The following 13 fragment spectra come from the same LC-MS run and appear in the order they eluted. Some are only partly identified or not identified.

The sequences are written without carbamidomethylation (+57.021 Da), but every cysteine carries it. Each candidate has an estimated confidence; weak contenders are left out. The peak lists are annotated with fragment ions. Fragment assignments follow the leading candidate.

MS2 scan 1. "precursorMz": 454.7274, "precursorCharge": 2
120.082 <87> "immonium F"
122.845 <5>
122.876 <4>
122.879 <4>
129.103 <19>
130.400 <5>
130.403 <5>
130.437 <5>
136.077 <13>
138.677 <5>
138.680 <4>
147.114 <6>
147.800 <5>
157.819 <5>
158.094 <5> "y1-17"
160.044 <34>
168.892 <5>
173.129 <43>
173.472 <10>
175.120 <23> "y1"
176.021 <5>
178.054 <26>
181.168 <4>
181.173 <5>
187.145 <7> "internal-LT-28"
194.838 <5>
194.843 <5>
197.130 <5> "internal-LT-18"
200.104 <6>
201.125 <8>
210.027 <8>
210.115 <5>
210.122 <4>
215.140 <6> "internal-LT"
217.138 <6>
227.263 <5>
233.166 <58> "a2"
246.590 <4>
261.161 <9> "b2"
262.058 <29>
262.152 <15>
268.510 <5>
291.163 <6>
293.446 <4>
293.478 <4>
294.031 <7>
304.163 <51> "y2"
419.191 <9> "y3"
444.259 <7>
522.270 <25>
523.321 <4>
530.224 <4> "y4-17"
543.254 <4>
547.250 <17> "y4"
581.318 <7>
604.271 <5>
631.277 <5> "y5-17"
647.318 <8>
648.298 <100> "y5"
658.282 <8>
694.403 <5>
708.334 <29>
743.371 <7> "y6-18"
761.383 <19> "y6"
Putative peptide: FLTQDER - strong

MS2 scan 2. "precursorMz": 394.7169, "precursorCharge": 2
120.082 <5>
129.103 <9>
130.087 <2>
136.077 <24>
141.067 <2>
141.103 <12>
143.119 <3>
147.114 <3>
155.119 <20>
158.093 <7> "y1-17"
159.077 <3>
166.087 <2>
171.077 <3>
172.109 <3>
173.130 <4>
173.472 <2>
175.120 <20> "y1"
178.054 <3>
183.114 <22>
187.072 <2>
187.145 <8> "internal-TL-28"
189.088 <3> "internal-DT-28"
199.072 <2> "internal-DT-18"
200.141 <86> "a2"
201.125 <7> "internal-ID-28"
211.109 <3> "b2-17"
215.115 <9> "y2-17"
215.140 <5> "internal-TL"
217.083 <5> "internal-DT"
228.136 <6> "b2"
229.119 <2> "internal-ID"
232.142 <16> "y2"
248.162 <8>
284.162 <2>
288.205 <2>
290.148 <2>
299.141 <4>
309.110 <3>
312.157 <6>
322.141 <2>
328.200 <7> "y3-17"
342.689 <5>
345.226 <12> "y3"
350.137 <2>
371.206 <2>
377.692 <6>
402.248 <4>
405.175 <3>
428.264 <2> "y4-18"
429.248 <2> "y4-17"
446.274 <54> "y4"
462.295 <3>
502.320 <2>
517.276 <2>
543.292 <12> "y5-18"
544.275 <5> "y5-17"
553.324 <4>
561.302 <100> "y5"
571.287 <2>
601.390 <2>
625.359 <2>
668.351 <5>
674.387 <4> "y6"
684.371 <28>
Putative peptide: NIDTLGR - very strong

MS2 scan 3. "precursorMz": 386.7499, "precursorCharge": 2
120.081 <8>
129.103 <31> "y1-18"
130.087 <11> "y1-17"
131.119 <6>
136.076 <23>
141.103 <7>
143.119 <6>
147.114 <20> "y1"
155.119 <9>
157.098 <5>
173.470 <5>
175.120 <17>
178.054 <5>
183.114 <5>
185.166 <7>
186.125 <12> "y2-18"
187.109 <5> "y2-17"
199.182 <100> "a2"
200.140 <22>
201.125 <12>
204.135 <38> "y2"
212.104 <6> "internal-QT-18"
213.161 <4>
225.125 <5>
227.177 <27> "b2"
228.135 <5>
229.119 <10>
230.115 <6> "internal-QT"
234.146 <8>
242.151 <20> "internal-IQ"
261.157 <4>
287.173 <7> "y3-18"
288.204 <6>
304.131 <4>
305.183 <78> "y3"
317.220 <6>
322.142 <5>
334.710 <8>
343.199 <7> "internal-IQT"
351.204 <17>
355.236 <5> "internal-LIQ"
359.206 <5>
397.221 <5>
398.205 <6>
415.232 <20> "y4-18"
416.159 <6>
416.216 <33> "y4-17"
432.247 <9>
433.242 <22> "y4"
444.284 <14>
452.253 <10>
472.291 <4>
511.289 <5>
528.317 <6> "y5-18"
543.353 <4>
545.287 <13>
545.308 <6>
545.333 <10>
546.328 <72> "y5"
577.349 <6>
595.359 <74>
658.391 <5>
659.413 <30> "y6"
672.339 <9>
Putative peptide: LLIQTGK - strong

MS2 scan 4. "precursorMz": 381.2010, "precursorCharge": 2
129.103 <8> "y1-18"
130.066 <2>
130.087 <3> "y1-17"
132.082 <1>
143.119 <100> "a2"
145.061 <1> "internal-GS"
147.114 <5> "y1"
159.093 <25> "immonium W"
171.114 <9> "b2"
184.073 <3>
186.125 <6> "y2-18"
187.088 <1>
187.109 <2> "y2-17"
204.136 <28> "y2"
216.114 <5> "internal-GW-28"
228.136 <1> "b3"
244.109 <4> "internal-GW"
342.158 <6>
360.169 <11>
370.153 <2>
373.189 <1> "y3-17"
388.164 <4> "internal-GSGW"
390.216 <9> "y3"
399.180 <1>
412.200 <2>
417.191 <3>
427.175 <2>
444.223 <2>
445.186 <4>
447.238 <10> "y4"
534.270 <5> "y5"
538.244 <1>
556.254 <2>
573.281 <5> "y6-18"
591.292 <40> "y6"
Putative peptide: GIGSGWGK - strong

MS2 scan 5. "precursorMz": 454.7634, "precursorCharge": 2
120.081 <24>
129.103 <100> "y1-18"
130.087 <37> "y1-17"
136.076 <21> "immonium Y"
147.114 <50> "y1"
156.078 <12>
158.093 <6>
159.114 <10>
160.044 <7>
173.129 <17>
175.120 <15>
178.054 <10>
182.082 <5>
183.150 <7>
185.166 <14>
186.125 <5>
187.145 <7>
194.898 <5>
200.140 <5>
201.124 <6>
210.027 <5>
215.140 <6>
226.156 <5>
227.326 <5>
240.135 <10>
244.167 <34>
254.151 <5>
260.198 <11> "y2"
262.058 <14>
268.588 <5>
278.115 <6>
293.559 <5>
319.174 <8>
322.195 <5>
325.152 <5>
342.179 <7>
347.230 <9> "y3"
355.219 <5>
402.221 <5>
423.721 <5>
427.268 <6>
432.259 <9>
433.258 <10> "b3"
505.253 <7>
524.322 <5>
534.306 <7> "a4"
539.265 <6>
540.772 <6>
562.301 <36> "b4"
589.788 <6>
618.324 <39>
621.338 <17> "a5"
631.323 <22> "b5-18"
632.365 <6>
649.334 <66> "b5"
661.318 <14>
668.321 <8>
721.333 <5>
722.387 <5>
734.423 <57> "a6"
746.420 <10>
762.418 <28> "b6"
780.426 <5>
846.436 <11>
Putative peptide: RYLESLK - weak

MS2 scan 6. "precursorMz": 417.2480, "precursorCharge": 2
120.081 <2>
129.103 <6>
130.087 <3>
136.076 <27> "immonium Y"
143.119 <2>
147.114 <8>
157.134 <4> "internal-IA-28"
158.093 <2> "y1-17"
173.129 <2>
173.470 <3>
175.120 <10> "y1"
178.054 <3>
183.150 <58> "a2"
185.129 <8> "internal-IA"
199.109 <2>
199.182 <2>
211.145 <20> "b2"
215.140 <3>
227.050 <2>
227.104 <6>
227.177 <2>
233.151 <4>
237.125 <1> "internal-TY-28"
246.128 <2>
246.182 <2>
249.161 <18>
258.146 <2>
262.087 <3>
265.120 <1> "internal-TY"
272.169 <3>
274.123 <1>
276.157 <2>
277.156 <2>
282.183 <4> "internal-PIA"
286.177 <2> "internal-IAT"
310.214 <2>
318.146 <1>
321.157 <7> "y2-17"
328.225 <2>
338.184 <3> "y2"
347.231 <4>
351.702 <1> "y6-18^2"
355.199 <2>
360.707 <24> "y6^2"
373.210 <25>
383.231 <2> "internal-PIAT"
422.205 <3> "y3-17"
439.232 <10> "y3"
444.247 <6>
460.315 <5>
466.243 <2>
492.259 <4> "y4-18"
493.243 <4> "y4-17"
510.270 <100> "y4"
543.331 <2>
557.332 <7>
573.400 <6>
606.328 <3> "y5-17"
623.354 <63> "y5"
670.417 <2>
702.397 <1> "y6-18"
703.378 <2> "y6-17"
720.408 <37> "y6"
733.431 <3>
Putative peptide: IPIATYR - very strong
Probable second peptide in the scan: YILAPEK/2 at m/z 417.24, with y1 147.114, y2 276.157, b2 277.156, y3 373.210, y4 444.247, y5 557.332, y6 670.417

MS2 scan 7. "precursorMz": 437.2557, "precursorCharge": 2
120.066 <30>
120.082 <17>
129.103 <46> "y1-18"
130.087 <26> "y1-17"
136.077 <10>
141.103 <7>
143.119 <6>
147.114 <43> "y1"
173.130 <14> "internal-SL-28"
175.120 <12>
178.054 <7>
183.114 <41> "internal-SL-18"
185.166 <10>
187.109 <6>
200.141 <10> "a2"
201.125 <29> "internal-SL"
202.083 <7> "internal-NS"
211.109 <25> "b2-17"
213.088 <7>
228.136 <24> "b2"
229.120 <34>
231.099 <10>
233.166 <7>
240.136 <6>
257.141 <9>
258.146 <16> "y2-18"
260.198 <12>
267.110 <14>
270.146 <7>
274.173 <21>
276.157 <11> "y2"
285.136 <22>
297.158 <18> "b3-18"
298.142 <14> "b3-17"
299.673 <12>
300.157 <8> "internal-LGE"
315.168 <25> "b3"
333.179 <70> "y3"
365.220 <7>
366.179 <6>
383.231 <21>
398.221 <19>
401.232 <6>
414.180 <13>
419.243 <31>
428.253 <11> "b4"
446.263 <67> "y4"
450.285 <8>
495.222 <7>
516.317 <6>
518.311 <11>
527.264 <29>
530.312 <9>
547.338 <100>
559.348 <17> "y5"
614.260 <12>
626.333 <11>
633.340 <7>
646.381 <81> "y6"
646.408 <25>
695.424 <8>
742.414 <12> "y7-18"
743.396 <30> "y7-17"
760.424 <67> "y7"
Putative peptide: LNSLLGEK - very strong

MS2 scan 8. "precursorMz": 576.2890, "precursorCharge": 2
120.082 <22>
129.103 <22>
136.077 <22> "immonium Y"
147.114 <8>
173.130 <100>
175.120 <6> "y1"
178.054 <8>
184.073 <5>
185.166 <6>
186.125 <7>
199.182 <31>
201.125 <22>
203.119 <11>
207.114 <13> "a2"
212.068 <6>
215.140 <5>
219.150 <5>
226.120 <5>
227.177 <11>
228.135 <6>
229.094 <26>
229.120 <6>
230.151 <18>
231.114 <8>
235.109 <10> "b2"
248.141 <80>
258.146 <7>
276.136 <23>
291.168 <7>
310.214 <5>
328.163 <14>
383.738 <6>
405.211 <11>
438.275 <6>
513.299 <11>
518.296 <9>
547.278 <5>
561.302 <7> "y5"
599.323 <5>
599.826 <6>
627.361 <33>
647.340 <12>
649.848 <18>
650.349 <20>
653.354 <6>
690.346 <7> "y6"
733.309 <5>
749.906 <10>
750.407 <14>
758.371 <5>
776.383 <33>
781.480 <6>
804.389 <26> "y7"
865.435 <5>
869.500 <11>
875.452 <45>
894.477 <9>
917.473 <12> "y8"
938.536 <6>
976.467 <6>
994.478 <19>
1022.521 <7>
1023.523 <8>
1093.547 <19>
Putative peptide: AYINETDLGR - strong

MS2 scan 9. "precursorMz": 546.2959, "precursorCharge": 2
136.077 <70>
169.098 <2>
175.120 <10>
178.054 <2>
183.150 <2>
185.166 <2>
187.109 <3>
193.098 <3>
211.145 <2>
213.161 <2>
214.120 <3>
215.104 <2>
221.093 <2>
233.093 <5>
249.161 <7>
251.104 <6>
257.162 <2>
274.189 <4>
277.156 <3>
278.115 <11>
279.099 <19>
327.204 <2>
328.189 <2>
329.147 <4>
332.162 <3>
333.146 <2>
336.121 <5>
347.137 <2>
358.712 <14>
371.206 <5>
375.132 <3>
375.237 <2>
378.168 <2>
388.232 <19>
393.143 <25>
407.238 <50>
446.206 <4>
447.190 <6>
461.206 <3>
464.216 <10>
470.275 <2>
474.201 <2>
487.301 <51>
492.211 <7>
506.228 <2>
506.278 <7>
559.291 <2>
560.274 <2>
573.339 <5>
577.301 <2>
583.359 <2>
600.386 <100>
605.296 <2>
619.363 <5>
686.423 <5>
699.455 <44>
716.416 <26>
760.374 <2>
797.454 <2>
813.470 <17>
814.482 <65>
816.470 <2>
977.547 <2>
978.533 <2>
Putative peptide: no confident match

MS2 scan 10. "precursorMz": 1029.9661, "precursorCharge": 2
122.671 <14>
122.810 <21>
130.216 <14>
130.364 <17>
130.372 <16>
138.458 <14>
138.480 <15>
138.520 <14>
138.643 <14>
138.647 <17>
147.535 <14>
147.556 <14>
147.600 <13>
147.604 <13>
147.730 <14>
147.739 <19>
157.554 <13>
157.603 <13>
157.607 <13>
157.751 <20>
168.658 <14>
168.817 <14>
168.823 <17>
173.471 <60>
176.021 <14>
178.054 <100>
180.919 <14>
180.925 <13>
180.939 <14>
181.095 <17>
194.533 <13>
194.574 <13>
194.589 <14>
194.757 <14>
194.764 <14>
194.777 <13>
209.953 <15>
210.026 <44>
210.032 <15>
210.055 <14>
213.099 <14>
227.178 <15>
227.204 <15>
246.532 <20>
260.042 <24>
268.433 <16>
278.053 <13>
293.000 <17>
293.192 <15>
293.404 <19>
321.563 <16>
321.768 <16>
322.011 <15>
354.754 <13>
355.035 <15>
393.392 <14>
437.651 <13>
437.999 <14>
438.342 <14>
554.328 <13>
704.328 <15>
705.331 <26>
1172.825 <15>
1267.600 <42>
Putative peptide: no reliable match

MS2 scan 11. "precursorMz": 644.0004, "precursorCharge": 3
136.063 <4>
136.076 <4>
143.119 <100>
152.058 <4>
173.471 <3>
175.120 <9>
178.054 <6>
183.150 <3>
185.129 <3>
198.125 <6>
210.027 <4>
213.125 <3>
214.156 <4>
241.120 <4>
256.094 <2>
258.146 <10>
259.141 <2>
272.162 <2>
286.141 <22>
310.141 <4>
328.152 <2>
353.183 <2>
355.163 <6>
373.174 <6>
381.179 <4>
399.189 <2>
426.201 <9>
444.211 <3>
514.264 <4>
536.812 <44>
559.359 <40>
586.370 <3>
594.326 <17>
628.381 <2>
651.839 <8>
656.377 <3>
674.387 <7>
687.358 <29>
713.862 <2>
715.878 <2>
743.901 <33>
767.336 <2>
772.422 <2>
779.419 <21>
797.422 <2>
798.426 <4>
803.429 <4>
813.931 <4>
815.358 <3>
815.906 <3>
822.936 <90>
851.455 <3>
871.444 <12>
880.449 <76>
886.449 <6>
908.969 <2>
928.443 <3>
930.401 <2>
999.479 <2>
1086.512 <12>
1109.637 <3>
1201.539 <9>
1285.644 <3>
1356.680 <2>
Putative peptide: unassigned

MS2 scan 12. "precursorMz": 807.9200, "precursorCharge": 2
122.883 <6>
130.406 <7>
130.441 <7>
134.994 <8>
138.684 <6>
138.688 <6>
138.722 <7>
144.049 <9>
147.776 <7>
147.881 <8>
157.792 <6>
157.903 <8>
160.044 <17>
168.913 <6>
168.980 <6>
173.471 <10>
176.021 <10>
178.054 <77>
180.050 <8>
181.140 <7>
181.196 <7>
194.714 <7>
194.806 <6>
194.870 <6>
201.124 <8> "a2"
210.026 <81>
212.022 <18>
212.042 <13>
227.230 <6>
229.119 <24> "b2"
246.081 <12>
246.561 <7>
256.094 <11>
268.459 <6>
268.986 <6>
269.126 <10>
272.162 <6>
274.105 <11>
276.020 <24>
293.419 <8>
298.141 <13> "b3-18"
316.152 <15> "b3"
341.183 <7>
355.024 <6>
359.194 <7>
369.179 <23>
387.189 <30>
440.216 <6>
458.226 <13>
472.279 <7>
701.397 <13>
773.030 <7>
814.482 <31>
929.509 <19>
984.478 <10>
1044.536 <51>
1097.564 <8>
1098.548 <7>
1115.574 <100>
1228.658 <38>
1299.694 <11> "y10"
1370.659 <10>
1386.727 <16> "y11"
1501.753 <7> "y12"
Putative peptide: IDSMLYERTAIFR - very weak

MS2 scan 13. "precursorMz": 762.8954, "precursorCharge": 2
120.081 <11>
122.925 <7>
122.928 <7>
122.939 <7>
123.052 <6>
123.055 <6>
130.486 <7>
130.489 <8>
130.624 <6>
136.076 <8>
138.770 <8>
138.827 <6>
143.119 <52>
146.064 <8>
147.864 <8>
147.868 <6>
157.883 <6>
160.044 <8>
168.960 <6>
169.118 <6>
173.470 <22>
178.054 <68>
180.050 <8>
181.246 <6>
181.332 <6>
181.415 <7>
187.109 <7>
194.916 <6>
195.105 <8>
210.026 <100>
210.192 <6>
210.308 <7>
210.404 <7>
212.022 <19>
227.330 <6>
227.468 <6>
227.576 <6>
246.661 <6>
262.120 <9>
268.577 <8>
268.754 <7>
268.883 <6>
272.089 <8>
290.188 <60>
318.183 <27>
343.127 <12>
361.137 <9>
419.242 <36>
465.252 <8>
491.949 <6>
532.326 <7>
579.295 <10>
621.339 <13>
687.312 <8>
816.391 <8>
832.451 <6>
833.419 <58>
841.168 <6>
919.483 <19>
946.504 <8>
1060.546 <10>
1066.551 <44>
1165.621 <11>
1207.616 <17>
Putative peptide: unassigned

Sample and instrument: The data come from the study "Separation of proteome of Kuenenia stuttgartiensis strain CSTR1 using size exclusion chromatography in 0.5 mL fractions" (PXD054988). The sample material stems from Candidatus Kuenenia stuttgartensis. Enzyme: trypsin. The fragmentation method was HCD, and the measurements were made on Orbitrap Fusion.